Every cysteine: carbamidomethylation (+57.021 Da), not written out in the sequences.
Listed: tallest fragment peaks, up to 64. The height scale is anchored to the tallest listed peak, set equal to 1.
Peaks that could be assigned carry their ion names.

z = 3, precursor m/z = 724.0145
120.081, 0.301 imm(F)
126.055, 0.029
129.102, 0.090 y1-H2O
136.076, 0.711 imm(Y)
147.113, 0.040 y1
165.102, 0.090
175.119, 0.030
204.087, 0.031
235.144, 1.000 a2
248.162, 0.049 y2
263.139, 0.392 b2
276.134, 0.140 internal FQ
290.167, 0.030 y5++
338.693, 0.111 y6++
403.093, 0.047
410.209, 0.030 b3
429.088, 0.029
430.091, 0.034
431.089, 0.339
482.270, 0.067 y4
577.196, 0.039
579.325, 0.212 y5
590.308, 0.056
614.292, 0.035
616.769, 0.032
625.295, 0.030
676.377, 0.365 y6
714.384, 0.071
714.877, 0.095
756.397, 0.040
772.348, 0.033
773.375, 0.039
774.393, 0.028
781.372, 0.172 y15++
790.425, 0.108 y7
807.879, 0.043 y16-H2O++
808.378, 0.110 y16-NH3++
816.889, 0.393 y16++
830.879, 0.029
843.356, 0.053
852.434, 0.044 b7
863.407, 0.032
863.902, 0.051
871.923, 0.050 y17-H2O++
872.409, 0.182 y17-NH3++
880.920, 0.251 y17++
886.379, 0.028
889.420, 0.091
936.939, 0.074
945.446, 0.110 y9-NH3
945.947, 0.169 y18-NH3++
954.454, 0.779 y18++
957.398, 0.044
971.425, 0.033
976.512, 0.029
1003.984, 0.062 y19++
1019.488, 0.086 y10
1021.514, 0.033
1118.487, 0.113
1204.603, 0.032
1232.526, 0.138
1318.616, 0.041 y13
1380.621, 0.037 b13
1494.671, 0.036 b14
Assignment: YVFQASRPSDGGDNPPPHTK
Match probability: 99%
Runners-up: -
Monoisotopic mass: 2169.0239 Da; Backbone bonds with an ion: 13 of 19; Neutral mass: 2169.022 Da

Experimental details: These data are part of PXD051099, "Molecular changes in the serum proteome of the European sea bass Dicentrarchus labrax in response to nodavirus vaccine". Source species: Dicentrarchus labrax. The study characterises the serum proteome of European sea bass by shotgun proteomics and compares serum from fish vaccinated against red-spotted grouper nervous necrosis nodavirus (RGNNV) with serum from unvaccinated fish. enzyme=trypsin. Mass spectrometer used: Orbitrap Exploris 480.